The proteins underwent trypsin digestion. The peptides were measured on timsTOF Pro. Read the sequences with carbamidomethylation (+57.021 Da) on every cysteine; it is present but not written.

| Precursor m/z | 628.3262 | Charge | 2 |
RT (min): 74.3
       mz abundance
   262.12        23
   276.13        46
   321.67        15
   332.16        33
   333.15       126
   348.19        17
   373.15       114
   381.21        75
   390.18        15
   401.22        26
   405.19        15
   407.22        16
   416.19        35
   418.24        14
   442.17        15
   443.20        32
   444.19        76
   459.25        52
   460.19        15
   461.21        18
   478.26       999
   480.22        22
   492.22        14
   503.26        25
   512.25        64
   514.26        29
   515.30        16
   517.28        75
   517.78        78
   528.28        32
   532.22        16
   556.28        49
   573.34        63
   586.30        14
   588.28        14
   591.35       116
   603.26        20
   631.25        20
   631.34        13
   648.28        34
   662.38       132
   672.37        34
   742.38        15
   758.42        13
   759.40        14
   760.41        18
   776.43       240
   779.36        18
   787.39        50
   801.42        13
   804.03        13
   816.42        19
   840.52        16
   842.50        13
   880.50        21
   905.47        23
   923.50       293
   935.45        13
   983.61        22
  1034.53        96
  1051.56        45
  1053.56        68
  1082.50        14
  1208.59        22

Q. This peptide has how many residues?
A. 11 amino acid residues.

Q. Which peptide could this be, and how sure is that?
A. GFQFNALPFSK (near certain)

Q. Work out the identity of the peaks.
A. int. FN at 262.12, int. FQ at 276.13, int. PFS at 332.16, b3 at 333.15, y3 at 381.21, int. QFN at 390.18, int. QFNA at 461.21, y4 at 478.26, b4 at 480.22, y9-H2O++ at 517.28, y9-H2O++ isotope at 517.78, y5-H2O at 573.34, y5 at 591.35, b6-NH3 at 648.28, y6 at 662.38, y7-H2O at 758.42, y7-NH3 at 759.40, y7 at 776.43, y8 at 923.50, y9-NH3 at 1034.53, y9 at 1051.56

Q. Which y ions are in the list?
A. y3, y4, y5, y6, y7, y8 and y9.

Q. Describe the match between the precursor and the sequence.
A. Theoretical m/z = 628.3271, thus error = -1.5 ppm.

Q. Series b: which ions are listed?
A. b3 and b4.